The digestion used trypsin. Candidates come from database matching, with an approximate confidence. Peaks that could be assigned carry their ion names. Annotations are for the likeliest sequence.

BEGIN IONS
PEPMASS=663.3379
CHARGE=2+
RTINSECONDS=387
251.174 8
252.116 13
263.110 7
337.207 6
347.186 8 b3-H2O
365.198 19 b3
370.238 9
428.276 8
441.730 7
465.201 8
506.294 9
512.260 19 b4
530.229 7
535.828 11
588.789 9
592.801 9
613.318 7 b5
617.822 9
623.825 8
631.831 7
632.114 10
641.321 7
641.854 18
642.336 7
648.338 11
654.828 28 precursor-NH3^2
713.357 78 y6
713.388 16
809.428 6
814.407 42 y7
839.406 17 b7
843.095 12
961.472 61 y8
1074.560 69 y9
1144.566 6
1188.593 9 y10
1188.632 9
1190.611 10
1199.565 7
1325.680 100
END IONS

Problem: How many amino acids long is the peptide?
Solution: 11 residues in total.

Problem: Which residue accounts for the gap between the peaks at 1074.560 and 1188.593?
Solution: The distance between the peaks is 114.033, which fits the residue mass of asparagine (N), 114.043.

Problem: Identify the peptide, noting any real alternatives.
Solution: HNIFTPETNPR, high, 99%